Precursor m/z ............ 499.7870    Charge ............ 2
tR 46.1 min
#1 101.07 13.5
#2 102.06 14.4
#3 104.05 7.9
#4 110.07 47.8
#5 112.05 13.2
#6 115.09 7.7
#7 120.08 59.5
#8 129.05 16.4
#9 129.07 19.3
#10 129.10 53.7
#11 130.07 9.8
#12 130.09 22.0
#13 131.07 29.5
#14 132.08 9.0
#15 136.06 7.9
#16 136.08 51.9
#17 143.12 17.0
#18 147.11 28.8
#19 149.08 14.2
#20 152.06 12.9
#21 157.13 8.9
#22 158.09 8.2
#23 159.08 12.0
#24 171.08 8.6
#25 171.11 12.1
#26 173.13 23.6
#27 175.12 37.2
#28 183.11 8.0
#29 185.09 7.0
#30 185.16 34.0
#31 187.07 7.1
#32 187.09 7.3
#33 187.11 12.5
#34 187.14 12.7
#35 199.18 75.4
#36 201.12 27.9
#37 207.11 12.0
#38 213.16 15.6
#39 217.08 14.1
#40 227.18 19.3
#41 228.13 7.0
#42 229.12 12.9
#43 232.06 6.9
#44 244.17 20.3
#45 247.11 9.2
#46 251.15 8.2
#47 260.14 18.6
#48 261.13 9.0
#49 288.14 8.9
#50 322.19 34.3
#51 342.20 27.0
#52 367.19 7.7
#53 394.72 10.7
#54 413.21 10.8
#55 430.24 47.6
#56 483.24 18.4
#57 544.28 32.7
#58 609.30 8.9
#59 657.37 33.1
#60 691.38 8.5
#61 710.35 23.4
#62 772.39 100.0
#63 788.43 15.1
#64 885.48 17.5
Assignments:
- 158.09: y1-NH3
- 175.12: y1
- 199.18: a2
- 207.11: y4-NH3²⁺
- 227.18: b2
- 342.20: b3
- 413.21: y4-NH3
- 430.24: y4
- 544.28: y5
- 657.37: y6
- 772.39: y7
- 885.48: y8
Matches:
* LLDLNPASR	99%
Elemental formula: C43H75N13O14 | Calculated monoisotopic mass: 997.5556 Da | Precursor mass error: +3.8 ppm | Cleavages seen: 6 of 8 | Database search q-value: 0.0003 | Source protein: Cell division cycle 7-related protein kinase (CDC7, O00311) | Residues: 549-557

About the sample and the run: Derived from Homo sapiens. Proteolysis was carried out with trypsin. Mass spectrometer: Q Exactive. Fragmentation method: HCD.